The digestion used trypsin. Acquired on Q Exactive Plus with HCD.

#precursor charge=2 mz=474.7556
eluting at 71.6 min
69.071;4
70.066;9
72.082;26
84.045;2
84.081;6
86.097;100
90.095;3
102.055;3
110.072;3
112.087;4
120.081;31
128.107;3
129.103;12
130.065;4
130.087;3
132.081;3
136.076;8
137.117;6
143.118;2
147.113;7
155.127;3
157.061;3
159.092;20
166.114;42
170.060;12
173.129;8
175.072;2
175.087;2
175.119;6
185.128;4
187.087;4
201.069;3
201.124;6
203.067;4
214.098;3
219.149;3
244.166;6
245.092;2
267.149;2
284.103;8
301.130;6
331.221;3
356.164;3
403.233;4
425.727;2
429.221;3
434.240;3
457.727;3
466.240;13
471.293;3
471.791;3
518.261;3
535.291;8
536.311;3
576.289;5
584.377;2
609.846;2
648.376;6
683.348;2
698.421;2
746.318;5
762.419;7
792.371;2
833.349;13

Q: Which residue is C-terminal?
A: Residue: lysine (K).

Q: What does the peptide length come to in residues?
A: 8 residues long.

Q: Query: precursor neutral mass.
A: Computed: 947.497 Da. Method: (m/z − 1.00728) × 2.

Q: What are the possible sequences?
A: WNIAM[Oxidation]AVK - almost certain, 99%

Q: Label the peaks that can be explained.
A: 147.113: y1, 535.291: y5, 648.376: y6, 762.419: y7, 301.130: b2, 129.103: y1-H2O, 130.087: y1-NH3, 471.293: y5-CH4SO, 518.261: y5-NH3, 584.377: y6-CH4SO, 698.421: y7-CH4SO, 284.103: b2-NH3, 466.240: precursor-NH3++, 185.128: internal IA, 72.082: Imm-V, 84.081: Imm-K-NH3, 86.097: Imm-L/I, 159.092: Imm-W

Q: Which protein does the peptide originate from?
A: FI06802p (CG31120-RB, B8A3W8), residues 242 to 249 (shared; other genes: 2).